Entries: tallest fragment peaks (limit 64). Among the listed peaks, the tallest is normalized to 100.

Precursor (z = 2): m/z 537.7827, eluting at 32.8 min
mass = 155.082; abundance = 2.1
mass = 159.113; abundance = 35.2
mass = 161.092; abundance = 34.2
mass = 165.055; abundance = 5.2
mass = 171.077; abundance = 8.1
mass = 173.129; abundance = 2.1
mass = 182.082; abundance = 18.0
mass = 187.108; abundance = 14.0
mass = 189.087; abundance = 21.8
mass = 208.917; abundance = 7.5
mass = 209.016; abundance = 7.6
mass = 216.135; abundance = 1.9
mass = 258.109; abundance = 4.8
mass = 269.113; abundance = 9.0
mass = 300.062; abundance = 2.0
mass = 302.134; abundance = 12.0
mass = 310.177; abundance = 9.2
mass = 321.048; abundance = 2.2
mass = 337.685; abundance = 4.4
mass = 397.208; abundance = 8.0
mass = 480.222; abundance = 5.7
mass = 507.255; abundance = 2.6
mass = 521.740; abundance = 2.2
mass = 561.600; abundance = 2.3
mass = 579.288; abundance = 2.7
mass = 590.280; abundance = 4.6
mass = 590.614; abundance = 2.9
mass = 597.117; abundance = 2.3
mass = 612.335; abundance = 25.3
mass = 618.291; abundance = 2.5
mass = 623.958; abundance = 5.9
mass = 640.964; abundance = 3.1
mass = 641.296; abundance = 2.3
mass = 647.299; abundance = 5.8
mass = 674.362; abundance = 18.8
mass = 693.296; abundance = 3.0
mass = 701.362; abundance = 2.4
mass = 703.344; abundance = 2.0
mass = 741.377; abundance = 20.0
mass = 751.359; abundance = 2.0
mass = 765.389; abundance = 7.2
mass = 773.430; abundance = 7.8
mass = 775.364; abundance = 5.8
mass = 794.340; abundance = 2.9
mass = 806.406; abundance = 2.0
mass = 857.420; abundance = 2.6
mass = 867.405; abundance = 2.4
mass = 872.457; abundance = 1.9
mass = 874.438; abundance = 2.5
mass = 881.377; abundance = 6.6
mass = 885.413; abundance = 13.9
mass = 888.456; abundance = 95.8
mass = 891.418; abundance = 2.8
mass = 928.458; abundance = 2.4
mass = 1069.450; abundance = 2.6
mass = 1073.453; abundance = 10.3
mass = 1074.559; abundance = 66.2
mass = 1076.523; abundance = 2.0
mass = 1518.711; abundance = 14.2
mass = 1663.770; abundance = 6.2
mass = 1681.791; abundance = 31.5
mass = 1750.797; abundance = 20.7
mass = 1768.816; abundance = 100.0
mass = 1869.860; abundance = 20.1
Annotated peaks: 310.18 [y2+], 674.36 [y5+], 337.69 [y5++], 773.43 [y6+], 888.46 [y7+], 187.11 [b2+], 302.13 [b3+], 765.39 [b7+], 928.46 [b8+], 159.11 [a2+], 1074.56 [precursor+], 480.22 [DVHQ internal]
ID: SVDVHQVYK
Probability: 99%
Alternative assignments: n/a
Mods: none | Formula: C48H75N13O15 | Monoisotopic mass: 1073.5506 Da | Mass error: +0.3 ppm | Share of listed intensity explained: 37% | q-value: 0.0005 | Protein match: PRELI domain-containing protein 2 (PRELID2, Q8N945) | Taxon: Homo sapiens | Order not fixed by the main ion series: S1-V2, H5-V7

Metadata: Sample origin: Homo sapiens. Sample details: material: lung tumor tissue; clinical group: non-small cell lung carcinoma; extract: MHC class I immunoprecipitation (W6/32), eluted peptides. No enzymatic digestion preceded the measurement of these peptides. Source instrument: orbitrap.